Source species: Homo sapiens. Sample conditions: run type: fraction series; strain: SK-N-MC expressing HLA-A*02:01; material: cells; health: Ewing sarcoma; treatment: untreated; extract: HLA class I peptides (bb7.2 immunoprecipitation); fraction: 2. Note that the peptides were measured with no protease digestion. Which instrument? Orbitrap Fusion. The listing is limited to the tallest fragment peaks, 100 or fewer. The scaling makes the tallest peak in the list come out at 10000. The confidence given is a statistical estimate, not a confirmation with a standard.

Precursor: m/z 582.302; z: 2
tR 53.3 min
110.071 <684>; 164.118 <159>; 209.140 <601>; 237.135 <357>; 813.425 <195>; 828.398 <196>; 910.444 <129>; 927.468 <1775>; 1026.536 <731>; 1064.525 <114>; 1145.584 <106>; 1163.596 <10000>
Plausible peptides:
- HVNGFRFTSV (high)
Modifications: none | Chemical formula: C53H78N16O14 | Calculated monoisotopic mass: 1162.5883 Da | Matched intensity: 96% | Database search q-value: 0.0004 | Protein: FACT complex subunit SPT16 (SUPT16H, Q9Y5B9) | Protein positions: 683-692 | Measured neutral mass: 1162.589 Da | Order not shown by the fragments: G4-V10
Peaks accounted for: y7 = 813.425, y8 = 927.468, y9 = 1026.536, b2 = 237.135, y8-17 = 910.444, a2 = 209.140, parent = 1163.596, imm(H) = 110.071